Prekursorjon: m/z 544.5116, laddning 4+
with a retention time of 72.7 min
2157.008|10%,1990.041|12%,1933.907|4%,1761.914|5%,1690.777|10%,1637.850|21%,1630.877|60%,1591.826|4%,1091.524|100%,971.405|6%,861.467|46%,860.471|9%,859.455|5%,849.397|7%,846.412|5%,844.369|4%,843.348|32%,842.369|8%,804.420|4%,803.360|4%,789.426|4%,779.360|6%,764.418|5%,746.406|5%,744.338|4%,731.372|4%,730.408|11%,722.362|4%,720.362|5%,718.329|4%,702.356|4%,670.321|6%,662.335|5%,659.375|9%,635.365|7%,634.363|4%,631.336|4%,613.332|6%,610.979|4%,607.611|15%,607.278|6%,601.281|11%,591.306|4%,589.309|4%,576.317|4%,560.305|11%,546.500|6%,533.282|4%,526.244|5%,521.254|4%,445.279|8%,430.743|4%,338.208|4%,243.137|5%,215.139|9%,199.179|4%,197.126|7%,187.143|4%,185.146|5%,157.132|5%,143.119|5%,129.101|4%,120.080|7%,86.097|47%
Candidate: ELLEEFRSSLEGDDSHSPK [0.90]
PTMs: none | Molecular formula: C92H143N25O36 | Calculated monoisotopic mass: 2174.0128 Da | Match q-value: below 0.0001 | Protein: Chaperone protein DnaJ (dnaJ, C3K274) | Location: 341-359 | Taxon: Pseudomonas fluorescens | Precursor neutral mass: 2174.017 Da | Residues whose order the peaks leave open: E1-L2, F6-S9, G12-D13, D14-K19
Matched peaks:
ion	m/z
y6	670.321
y8 +GD	842.369
y9 +E	971.405
y14+++	521.254
y15 +E	1690.777
y16+++ +E	607.278
b2 +EL	243.137
b9	1091.524
b3-H2O	338.208
a2	215.139
Imm-L/I	86.097
Imm-F	120.080

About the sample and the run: Sample origin: Pseudomonas fluorescens. The sample: material: cells; medium: BHI broth; time: 24 h growth; extract: whole-cell lysate, tryptic digest. enzyme=trypsin. What were the spectra measured on? TripleTOF 6600.